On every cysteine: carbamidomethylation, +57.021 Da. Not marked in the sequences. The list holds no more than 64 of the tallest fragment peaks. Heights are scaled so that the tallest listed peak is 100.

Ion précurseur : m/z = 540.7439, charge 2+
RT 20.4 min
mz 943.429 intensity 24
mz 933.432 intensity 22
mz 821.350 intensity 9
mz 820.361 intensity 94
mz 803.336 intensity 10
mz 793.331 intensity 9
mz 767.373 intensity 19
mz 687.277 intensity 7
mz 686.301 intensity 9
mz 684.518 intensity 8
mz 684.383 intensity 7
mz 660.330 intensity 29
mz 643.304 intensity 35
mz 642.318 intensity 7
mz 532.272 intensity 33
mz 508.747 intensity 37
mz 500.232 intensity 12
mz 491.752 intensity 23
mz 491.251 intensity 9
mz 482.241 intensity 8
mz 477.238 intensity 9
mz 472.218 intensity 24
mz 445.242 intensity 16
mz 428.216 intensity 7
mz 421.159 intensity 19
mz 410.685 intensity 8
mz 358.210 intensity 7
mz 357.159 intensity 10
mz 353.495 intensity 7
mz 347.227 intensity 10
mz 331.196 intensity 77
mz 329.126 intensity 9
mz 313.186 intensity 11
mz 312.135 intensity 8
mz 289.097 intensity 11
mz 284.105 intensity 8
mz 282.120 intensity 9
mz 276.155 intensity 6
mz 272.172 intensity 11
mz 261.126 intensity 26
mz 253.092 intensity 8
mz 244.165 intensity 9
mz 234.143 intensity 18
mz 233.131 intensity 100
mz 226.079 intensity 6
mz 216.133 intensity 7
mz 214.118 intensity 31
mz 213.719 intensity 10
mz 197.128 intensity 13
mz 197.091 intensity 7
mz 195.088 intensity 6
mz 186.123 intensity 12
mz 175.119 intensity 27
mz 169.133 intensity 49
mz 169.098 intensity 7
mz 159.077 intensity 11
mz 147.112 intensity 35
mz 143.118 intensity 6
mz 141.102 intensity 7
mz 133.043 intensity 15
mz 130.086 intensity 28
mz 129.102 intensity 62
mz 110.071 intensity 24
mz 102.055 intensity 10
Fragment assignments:
- y1, 147.11
- y2, 234.14
- y3, 331.20
- y4, 445.24
- y5, 532.27
- y6, 660.33
- y7, 820.36
- y7++, 410.69
- y8, 933.43
- b2, 261.13
- b3, 421.16
- y1-H2O, 129.10
- y1-NH3, 130.09
- y2-H2O, 216.13
- y3-H2O, 313.19
- y4-NH3, 428.22
- y4-H2O++, 214.12
- y6-H2O, 642.32
- y6-NH3, 643.30
- y7-NH3, 803.34
- b2-CH4SO, 197.13
- b3-CH4SO, 357.16
- a2, 233.13
- precursor-CH4SO++, 508.75
- internal CQ, 289.10
- imm C(cam), 133.04
Possible peptides:
- M[Oxidation]LCQSNPSK	99%
Mods: oxidation on M1
Theoretical neutral mass: 1079.4740 Da
Share of listed intensity explained: 63%
Bond coverage: 8 of 8
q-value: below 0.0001
Measured neutral mass: 1079.473 Da
Residues whose order the peaks leave open: none

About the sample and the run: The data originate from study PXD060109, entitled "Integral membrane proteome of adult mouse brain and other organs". The specimen is from Mus musculus. Sample conditions: genotype: wild type; material: lung; extract: integral membrane fraction (carbonate-extracted); time: adult. The peptides result from digestion with trypsin.